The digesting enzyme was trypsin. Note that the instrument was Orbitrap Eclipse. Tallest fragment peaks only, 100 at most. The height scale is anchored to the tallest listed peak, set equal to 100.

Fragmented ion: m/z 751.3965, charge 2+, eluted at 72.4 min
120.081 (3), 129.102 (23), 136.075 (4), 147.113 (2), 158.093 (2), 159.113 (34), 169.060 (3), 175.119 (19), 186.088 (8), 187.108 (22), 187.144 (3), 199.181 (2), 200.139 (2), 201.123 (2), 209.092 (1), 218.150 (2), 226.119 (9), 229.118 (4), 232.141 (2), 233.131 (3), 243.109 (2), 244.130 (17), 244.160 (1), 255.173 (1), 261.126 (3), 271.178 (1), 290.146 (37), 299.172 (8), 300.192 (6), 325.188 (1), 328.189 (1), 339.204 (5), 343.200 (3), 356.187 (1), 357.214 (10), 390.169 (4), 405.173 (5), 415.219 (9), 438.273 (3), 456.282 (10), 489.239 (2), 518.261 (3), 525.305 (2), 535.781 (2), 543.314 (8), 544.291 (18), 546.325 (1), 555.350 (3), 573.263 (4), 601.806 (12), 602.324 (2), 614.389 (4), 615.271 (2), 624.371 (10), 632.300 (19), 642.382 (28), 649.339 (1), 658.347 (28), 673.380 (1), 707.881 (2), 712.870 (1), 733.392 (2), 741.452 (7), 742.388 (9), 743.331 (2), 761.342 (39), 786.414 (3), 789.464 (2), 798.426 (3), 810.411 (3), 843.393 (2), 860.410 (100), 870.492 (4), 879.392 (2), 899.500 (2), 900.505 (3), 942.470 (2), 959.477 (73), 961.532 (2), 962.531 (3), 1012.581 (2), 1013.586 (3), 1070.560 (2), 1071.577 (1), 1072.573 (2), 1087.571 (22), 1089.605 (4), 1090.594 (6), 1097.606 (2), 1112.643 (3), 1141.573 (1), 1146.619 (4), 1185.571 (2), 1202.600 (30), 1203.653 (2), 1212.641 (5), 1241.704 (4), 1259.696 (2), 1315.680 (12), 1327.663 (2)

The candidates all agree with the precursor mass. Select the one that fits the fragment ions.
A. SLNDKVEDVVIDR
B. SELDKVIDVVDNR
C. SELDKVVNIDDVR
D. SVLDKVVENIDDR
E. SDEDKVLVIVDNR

Option D.

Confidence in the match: almost certain, 99%
Annotation: {"y1": 175.119, "y2": 290.146, "y3": 405.173, "y4": 518.261, "y5": 632.300, "y6": 761.342, "y7": 860.410, "y8": 959.477, "y9": 1087.571, "y9^2": 544.291, "y10": 1202.600, "y10^2": 601.806, "y11": 1315.680, "y11^2": 658.347, "y12^2": 707.881, "b2": 187.108, "b3": 300.192, "b4": 415.219, "b5": 543.314, "b6": 642.382, "b7": 741.452, "b8": 870.492, "b11": 1212.641, "b12": 1327.663, "y1-17": 158.093, "y5-17": 615.271, "y6-18": 743.331, "y9-17^2": 535.781, "y10-17": 1185.571, "y11-18^2": 649.339, "b5-18": 525.305, "b6-18": 624.371, "a2": 159.113, "a6": 614.389, "precursor-18^2": 742.388, "int LD-28": 201.123, "int LD": 229.118, "int DK": 244.130, "int VLD": 328.189, "int DKV": 343.200, "int LDK": 357.214, "int VLDK": 456.282}